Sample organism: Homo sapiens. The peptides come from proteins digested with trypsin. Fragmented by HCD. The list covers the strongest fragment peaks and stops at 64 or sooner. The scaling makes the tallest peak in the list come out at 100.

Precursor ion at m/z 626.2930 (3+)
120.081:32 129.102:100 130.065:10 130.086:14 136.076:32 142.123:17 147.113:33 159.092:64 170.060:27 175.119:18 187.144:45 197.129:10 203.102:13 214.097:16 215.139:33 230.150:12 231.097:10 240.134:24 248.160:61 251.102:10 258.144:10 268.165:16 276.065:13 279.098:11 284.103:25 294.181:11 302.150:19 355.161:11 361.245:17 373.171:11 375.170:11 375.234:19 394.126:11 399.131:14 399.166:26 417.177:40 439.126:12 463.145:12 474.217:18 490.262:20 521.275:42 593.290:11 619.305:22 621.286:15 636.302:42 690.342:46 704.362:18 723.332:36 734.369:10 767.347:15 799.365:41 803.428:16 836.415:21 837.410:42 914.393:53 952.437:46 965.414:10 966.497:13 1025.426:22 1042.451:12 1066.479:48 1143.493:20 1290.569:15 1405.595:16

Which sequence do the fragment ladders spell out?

For the precursor at m/z 626.2930 in charge state 3+, the neutral mass is 1875.857 Da.

y ions, from the C-terminus, starting at water plus a proton (19.018):
y1 147.113: +128.095 = K
y2 248.160: +101.047 = T
y3 361.245: +113.085 = L/I
y4 521.275: +160.030 = C(+57.02)
y5 636.302: +115.027 = D
y6 799.365: +163.063 = Y
y7 914.393: +115.028 = D
y8 1042.451: +128.058 = Q
y9 1143.493: +101.042 = T
y10 1290.569: +147.076 = F
y11 1405.595: +115.026 = D
MH+ exceeds the last y ion by 471.27, corresponding to a stretch of undetermined residues

Take a proton (1.007) as the start and read the b series from the N-terminus:
b2 215.139: +214.132 = a gap, perhaps L/I + T
b? 734.369: +519.230 = a stretch of undetermined residues

The complement of y 1405.595 lies 257.14 from b 215.139: a gap, perhaps E + K, or R + T

Sequence with mass gaps: [214.132 Da][257.14 Da]DFTQDYDC[Carbamidomethyl]LTK. L = Leu or Ile.

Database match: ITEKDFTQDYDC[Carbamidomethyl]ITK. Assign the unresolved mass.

Gap 214.132 -> IT (214.132)
Gap 257.14 -> EK (257.138)
The peptide's calculated mass is 1875.856 Da.

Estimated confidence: 99%
Ions assigned: 120.081 immonium F, 129.102 y1-H2O, 130.086 y1-NH3, 136.076 immonium Y, 147.113 y1, 187.144 a2, 197.129 b2-H2O, 215.139 b2, 230.150 y2-H2O, 248.160 y2, 355.161 internal EKD-H2O, 361.245 y3, 373.171 internal EKD, 375.170 internal C[Carbamidomethyl]IT, 394.126 internal DYD, 439.126 internal YDC[Carbamidomethyl], 474.217 internal TEKD, 521.275 y4, 621.286 b10(2+), 636.302 y5, 734.369 b6, 767.347 y12(2+), 799.365 y6, 914.393 y7, 1025.426 y8-NH3, 1042.451 y8, 1143.493 y9, 1290.569 y10, 1405.595 y11